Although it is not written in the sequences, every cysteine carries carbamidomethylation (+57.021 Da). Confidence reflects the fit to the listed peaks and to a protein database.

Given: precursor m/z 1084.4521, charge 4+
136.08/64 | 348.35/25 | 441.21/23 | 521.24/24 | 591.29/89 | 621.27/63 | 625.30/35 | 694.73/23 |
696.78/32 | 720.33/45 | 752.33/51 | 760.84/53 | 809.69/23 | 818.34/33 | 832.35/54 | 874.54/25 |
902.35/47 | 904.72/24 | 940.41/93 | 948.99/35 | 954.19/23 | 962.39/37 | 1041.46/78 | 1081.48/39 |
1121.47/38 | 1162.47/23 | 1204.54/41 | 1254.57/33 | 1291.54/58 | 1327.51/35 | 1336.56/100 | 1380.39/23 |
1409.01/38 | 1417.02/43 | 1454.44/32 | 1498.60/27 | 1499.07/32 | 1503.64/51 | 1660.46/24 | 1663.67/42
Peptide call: CPHIAMTGNVCVYCPGGPDSDFEYSTQSYTGYEPTSMR
P(correct): 90%
Alternative assignments: none in contention
Modified residues: only the fixed ones | Chemical formula: C184H268N48O64S5 | Cleavages seen: 11 of 37 | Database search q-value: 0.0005 | From protein: Elongator complex protein 3 (elp3, O14023) | Residues: 96-133 | Stretches of unproven order: C1-V10, V12-Y13, P15-S25, T26-Q27, G31-Y32, P34-R38
Ion assignments:
| m/z | ion |
|---|---|
| 591.29 | y5 |
| 720.33 | y6 +E |
| 940.41 | y8 +GY |
| 1041.46 | y9 +T |
| 521.24 | y9(2+) |
| 1204.54 | y10 +Y |
| 1291.54 | y11 +S |
| 760.84 | y13(2+) +TQ |
| 1336.56 | y24(2+) |
| 1081.48 | b10 |
| 621.27 | b11(2+) +C |
| 1503.64 | b13 +VY |
| 752.33 | b13(2+) |
| 1663.67 | b14 +C |
| 832.35 | b14(2+) |
| 136.08 | Y immonium |

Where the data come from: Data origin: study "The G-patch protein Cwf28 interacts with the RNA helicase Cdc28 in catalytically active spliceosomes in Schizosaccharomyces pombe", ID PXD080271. The origin of the sample is Schizosaccharomyces pombe. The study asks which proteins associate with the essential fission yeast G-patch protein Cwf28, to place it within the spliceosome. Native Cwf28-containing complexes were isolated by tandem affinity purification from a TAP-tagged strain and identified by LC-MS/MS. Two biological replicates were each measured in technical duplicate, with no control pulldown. Experimental condition: strain: h- cwf28-TAP::KanMX4; genotype: Cwf28 C-terminally TAP-tagged; material: tandem affinity purification eluate from cells; treatment: bait: Cwf28-TAP; medium: YE + 5S, 32 °C; extract: tandem affinity purification, tryptic digest. Digestion protease: trypsin. Mass spectrometer LTQ Orbitrap Elite, fragmentation HCD.